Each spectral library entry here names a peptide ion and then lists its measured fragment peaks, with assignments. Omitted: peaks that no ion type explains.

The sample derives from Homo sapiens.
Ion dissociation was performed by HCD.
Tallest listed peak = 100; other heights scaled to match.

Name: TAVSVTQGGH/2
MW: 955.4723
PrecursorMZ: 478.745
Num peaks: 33
110.073 6 imm. H
143.119 4 internal AV-CO
145.098 57 a2
156.078 18 y1
159.114 7 internal VS-CO
171.115 3 internal AV
173.093 90 b2
187.109 11 internal VS
213.100 9 y2
230.114 2 internal TQ
268.167 5 internal VSV-H2O
270.122 26 y3
272.163 16 b3
286.177 1 internal VSV
299.654 1 y6++
341.184 15 b4-H2O
344.160 2 internal TQGG
359.194 5 b4
380.170 6 y4-H2O
381.152 12 y4-NH3
383.697 2 y8-H2O++
392.703 5 y8++
398.180 9 y4
440.255 1 b5-H2O
481.219 2 y5-H2O
499.230 52 y5
580.289 3 y6-H2O
598.298 23 y6
667.323 11 y7-H2O
685.331 100 y7
766.386 2 y8-H2O
784.398 46 y8
855.433 2 y9
Certainty: 99%

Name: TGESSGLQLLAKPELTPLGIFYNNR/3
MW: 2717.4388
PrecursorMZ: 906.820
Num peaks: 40
187.071 5 internal GE
200.139 9 internal AK
227.102 8 internal PE
242.150 6 internal LQ
268.165 5 internal PLG
288.118 12 b3
340.186 9 internal PEL
355.234 5 internal LQL
375.150 5 b4
441.235 8 internal PELT
547.292 28 y9++
566.267 11 y4
597.816 5 y10++
614.275 8 b7-H2O
632.290 6 b7
713.336 31 y5
760.343 8 b8
767.406 8 y13++
826.419 10 y6
831.455 13 y14++
855.420 6 b9-H2O
866.975 8 y15++
873.429 10 b9
883.441 47 y7
923.513 8 y16++
968.501 5 b10-H2O
980.055 9 y17++
986.520 7 b10
996.524 15 y8
1044.089 7 y18++
1044.586 10 y18++ M+1
1057.552 7 b11
1093.578 100 y9
1129.135 11 y20++
1172.656 8 y21++
1194.623 18 y10
1216.174 11 y22++
1307.701 18 y11
1533.806 63 y13
1625.877 7 b16
Certainty: 99%

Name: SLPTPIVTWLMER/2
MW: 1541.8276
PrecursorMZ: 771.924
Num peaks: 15
173.129 21 a2
175.119 25 y1
201.123 10 b2
304.163 4 y2
310.212 6 internal PIV
572.812 60 y9++
719.397 5 y12-H2O++
734.368 9 y5
835.409 49 y6
934.484 50 y7
1047.577 6 y8
1048.572 7 y8 M+1
1144.622 100 y9
1245.677 7 y10
1342.726 26 y11
Certainty: 99%

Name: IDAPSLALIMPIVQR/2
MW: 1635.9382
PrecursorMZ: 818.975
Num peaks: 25
167.082 8 internal PS-H2O
175.119 14 y1
183.149 6 internal PI-CO
185.092 7 internal PS
185.129 6 internal LA
201.124 9 a2
211.145 6 internal PI
229.118 23 b2
280.166 14 internal PSL-H2O
298.175 19 internal PSL
300.155 15 b3
369.212 25 internal APSL
466.229 18 b5-H2O
482.297 24 internal PSLAL
597.323 7 b6
612.383 77 y5
668.359 21 b7
743.423 85 y6
763.443 7 b8-H2O
856.508 93 y7
969.590 100 y8
1040.626 97 y9
1153.715 16 y10
1240.746 20 y11
1337.791 23 y12
Certainty: 99%